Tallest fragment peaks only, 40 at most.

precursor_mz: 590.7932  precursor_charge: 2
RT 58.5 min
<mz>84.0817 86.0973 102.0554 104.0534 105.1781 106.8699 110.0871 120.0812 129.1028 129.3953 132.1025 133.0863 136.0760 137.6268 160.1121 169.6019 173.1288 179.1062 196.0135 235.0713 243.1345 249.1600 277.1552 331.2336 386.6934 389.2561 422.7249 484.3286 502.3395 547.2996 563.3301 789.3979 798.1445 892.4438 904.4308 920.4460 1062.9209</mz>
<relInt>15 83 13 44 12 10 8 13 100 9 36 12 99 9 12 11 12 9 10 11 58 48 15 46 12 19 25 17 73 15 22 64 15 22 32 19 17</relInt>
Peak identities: 86.0973 is imm. L/I | 102.0554 is imm. E | 104.0534 is imm. M | 132.1025 is y1 | 136.0760 is imm. Y | 243.1345 is y2-H2O | 249.1600 is a2 | 277.1552 is b2 | 386.6934 is b6-NH3(2+) | 547.2996 is b4 | 789.3979 is b6 | 892.4438 is a7 | 904.4308 is y7 | 920.4460 is b7
Matches: {"YLNRQNMEL": "99%"}
Modifications: none; Monoisotopic mass: 1179.5706 Da; Precursor mass error: +1.0 ppm; Bonds covered: 5 of 8; From protein: Progesterone-induced-blocking factor 1 (PIBF1, Q8WXW3); Organism: Homo sapiens; Observed mass: 1179.572 Da

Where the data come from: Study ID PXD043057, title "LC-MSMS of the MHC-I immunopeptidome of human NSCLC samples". organism=Homo sapiens. Sample conditions: material: lung tumor tissue; clinical group: non-small cell lung carcinoma; extract: MHC class I immunoprecipitation (W6/32), eluted peptides. The spectra come from peptides that were not subjected to protease digestion. Tandem mass spectra were obtained on orbitrap.